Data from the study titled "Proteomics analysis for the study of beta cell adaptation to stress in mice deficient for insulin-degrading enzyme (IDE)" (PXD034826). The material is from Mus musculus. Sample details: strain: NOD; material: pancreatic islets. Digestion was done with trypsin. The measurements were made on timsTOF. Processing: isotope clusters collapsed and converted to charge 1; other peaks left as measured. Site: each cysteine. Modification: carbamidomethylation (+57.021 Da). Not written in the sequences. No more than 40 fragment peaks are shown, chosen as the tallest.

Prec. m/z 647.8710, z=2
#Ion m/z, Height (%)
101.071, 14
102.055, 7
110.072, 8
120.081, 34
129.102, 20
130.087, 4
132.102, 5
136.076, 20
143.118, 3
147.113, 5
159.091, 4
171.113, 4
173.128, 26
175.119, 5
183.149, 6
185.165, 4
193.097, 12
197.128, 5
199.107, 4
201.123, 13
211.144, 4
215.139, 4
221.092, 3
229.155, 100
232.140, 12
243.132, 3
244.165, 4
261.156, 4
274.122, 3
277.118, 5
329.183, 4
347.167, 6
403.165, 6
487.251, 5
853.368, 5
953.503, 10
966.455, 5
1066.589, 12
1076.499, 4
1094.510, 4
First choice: TPDKLQQAALPI [0.70]; other [0.30]
Precursor neutral mass: 1293.727 Da
Labelled peaks:
132.102  y1
229.155  y2
199.107  b2
953.503  b9
1066.589  b10
211.144  y2-18
171.113  a2
101.071  Imm-Q